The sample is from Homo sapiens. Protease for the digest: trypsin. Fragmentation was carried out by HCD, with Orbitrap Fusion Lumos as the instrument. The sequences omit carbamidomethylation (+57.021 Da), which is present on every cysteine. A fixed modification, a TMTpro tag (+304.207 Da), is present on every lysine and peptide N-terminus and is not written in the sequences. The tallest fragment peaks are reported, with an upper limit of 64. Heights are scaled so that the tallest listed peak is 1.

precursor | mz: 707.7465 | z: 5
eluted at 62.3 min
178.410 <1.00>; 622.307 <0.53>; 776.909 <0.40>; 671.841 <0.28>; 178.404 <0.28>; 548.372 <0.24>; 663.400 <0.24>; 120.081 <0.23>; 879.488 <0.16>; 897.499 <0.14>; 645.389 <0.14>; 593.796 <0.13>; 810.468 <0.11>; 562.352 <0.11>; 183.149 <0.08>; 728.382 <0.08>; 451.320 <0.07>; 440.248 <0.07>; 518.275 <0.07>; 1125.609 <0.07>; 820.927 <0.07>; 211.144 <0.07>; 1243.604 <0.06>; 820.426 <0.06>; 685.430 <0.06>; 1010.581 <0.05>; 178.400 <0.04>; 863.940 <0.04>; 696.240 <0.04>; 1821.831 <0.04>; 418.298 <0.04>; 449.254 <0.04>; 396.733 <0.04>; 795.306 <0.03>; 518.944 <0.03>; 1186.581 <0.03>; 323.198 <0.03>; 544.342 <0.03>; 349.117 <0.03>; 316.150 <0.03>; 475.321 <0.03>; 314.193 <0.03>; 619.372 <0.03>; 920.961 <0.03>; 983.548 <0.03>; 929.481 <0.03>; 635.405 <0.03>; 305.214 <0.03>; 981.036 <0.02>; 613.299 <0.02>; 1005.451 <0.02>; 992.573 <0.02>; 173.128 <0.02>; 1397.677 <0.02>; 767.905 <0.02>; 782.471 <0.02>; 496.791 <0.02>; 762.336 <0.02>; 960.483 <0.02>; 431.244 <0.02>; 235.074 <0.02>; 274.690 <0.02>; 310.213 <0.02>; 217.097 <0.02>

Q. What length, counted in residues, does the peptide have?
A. Peptide length = 27 residues.

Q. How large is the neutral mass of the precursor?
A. 3533.696 Da, from (m/z − 1.00728) × 5.

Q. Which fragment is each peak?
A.
* 120.081 = imm. F
* 183.149 = internal-PL-CO
* 211.144 = internal-PL
* 235.074 = internal-SM[Oxidation]
* 274.690 = y2(2+)
* 305.214 = cleaved tag
* 310.213 = internal-PLV
* 316.150 = internal-SLD
* 349.117 = internal-SM[Oxidation]N
* 418.298 = b1
* 451.320 = y1
* 475.321 = b2
* 518.275 = y11(3+)
* 544.342 = b3-H2O
* 548.372 = y2
* 562.352 = b3
* 593.796 = y7(2+)
* 613.299 = y8-H2O(2+)
* 622.307 = y8(2+)
* 635.405 = a4
* 645.389 = b4-H2O
* 663.400 = b4
* 671.841 = y9(2+)
* 685.430 = y3
* 728.382 = y10(2+)
* 767.905 = y11-H2O(2+)
* 776.909 = y11(2+)
* 782.471 = a5
* 810.468 = b5
* 820.426 = y12(2+)
* 820.927 = y12(2+) isotope
* 863.940 = y13(2+)
* 879.488 = b6-H2O
* 897.499 = b6
* 920.961 = y14(2+)
* 960.483 = y5
* 992.573 = b7-H2O
* 1010.581 = b7
* 1125.609 = b8
* 1186.581 = y7
* 1243.604 = y8

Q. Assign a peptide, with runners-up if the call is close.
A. LGSTFSLDTSM[Oxidation]SM[Oxidation]NSSPLVGPECDHPK
Conf.: confident

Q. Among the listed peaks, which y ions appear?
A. y1, y2, y3, y5, y7, y8, y9, y10, y11, y12, y13 and y14.

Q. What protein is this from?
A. E3 ubiquitin-protein ligase CBL (CBL, P22681), residues 637 to 663.

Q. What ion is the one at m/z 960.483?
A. m/z 960.483 is assigned as y5, that is, the last 5 residues (CDHPK), charge 1+.